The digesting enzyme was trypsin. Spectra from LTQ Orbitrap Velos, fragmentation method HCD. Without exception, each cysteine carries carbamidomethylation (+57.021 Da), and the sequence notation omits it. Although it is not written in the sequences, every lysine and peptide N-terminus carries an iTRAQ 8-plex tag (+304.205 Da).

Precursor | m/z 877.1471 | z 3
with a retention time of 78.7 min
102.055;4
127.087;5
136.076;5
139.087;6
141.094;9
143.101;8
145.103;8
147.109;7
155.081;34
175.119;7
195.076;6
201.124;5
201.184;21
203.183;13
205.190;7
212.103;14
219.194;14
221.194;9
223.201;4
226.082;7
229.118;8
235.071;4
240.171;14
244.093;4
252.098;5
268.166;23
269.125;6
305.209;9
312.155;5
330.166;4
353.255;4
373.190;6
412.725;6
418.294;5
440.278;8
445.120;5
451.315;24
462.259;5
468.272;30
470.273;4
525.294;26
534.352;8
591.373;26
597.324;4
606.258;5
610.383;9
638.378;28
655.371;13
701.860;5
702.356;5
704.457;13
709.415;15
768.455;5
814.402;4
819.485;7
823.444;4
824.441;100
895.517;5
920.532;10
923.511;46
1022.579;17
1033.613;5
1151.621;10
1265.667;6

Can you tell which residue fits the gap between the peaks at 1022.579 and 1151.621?
The distance between the peaks is 129.042, which fits the residue mass of glutamate (E), 129.043.

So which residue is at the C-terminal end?
That is lysine (K).

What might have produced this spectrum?
1. YGLADVVENPGIITDIGM[+15.9949]K [99%]

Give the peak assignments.
| m/z | ion |
|---|---|
| 824.441 | b5 |
| 923.511 | b6 |
| 155.081 | int(PG) |
| 468.272 | b1 |
| 638.378 | b3 |
| 591.373 | y3-64 |
| 525.294 | b2 |
| 451.315 | y1 |
| 268.166 | int(PGI) |
| 1022.579 | b7 |
| 709.415 | b4 |
| 212.103 | int(NP) |
| 655.371 | y3 |
| 704.457 | y4-64 |
| 920.532 | y6-64 |
| 1151.621 | b8 |
| 610.383 | a3 |
| 305.209 | whole tag |
| 440.278 | a1 |
| 534.352 | y2-64 |
| 229.118 | int(VE) |
| 819.485 | y5-64 |
| 226.082 | int(EN-18) |
| 1265.667 | b9 |
| 269.125 | int(NPG) |
| 127.087 | int(PG-28) |
| 895.517 | a6 |
| 1033.613 | y7-64 |
| 136.076 | imm. Y |
| 201.124 | int(VE-28) |
| 768.455 | y4 |
| 312.155 | int(ITD-18) |
| 330.166 | int(ITD) |
| 597.324 | int(PGIITD) |
| 244.093 | int(EN) |
| 102.055 | imm. E |

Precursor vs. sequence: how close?
The m/z should be 877.1504 in theory, so the error is -3.8 ppm.

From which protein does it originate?
F-box protein 38 (Fbxo38, D3ZIK8, Rattus norvegicus), residues 375 to 393.

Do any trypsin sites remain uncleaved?
Zero missed sites.

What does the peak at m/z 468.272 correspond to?
Peak at m/z 468.272, assigned b1: the first residue (Y), charge 1+.